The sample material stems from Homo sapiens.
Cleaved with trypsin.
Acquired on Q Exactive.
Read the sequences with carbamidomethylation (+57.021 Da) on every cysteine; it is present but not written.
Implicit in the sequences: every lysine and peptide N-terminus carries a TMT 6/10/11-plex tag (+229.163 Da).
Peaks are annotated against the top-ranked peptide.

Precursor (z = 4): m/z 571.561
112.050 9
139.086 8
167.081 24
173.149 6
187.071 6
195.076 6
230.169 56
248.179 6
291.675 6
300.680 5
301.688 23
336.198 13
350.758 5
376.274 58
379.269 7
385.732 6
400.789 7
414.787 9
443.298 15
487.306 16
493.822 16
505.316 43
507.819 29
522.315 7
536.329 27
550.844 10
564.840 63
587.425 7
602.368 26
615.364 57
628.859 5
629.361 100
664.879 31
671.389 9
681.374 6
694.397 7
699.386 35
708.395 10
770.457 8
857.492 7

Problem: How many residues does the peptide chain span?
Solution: Residue count: 16.

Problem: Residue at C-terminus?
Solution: It is lysine (K).

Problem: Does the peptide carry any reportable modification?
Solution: Yes. Modification(s): phosphorylation on S13.

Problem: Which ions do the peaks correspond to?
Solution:
ion	m/z
y1 +K	376.274
y2 +E	505.316
y3 +P	602.368
y3 2+	301.688
b1 +K	587.425
b2 2+ +L	350.758
b3 2+ +G	379.269
b4 2+ +A	414.787
b5 2+ +G	443.298
b6 2+ +E	507.819
b7 2+ +G	536.329
b8 2+ +G	564.840
b9 2+ +E	629.361
b10 2+ +A	664.879
b11 2+ +S	708.395
y2-H2O	487.306
y4-H3PO4	671.389
y4-H3PO4 2+	336.198
y5-H3PO4	770.457
y5-H3PO4 2+	385.732
y6-H3PO4	857.492
b11-H2O 2+	699.386
internal-GE	187.071
whole tag	230.169

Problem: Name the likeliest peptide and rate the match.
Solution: KLGAGEGGEASVS[Phospho]PEK
Probability: 0.99
Also possible: none in contention

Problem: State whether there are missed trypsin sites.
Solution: 1 missed, following K1.